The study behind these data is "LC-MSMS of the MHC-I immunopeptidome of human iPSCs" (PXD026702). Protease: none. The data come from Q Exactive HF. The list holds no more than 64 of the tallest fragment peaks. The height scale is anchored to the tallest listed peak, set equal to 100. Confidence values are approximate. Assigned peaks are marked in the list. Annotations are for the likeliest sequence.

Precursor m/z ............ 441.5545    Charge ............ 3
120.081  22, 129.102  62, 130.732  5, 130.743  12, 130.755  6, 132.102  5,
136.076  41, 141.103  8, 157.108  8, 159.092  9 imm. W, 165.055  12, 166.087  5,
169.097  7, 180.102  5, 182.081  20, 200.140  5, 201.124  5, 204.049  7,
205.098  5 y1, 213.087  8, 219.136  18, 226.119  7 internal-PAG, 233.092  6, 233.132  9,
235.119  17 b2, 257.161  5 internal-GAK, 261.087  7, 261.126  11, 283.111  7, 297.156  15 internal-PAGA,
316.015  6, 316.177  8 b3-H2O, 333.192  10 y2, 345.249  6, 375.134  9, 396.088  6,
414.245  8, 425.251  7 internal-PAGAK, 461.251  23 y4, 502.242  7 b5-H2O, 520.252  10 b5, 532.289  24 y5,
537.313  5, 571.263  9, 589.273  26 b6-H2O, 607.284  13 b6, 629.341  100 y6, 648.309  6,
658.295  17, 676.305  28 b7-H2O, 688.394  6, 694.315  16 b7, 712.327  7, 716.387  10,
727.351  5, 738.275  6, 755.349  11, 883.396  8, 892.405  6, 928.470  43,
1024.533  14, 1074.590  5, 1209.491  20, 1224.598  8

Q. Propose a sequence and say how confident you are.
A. HPVADSSPAGAKW
Conf.: confident
Other candidates: none found

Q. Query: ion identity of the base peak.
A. The identity of the m/z 629.341 peak is y6: the last 6 residues (PAGAKW), charge 1+.

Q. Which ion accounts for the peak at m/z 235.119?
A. The ion observed at m/z 235.119 is b2. It represents the first 2 residues (HP), charge 1+.

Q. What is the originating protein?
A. BPTF-associated chromatin complex component 1 (BACC1, Q8IXM2), residues 30 to 42.

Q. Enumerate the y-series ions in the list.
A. y1, y2, y4, y5 and y6.